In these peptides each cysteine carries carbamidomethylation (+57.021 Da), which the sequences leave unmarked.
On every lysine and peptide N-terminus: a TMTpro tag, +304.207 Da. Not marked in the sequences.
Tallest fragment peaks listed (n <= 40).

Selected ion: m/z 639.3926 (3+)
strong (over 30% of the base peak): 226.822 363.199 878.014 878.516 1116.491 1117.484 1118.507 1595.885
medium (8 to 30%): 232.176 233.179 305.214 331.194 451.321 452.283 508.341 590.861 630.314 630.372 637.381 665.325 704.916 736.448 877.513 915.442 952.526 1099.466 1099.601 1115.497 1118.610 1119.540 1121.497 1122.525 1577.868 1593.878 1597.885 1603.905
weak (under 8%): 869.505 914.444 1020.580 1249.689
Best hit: QKVTDVEGK, highly likely
Chemical formula: C66[13C]21H149N15[15N]6O25; Error: -0.0 ppm; Intensity explained: 15%; Observed mass: 1915.156 Da
Peak assignments: cleaved tag 305.21 | y1 451.32 | y2 508.34 | b5²⁺ 590.86 | y3 637.38 | b7²⁺ 704.92 | y4 736.45 | y6 952.53

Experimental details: The peptides result from digestion with trypsin. Instrument of acquisition: Orbitrap Fusion Lumos.